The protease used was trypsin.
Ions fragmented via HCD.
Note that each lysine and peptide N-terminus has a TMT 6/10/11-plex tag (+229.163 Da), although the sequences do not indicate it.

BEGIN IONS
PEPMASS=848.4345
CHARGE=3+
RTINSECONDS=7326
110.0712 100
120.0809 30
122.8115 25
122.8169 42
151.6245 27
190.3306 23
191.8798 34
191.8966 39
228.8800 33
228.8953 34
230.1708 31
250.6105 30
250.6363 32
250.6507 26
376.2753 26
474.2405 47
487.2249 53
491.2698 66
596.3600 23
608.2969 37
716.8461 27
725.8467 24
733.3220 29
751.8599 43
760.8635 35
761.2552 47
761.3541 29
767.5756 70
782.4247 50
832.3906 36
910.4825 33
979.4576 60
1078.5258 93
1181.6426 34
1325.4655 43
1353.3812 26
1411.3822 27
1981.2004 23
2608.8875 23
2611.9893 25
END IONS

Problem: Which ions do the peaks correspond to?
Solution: y1 +K 376.2753; y3 +GY 596.3600; y5 +GE 782.4247; y6 +Q 910.4825; y9 +SAI 1181.6426; b2 +ED 474.2405; b5 +GSD 733.3220; b6 +V 832.3906; b7 +F 979.4576; b8 +V 1078.5258; b9^2 +H 608.2969; b12^2 +FSA 760.8635; b12-H2O^2 751.8599; Imm-H 110.0712; Imm-F 120.0809; intact tag 230.1708

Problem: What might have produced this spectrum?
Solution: {"EDGSDVFVHFSAIQGEGYK": 0.99}

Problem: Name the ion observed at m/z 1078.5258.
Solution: The peak at m/z 1078.5258 belongs to b8, i.e. the first 8 residues (EDGSDVFV), charge 1+.

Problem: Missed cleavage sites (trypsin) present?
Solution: Count: 0.

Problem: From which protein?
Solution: Cold-shock protein (BWR10_05255, A0A0D6U4B7), residues 21 to 39.

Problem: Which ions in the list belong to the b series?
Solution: b2, b5, b6, b7, b8, b9 and b12.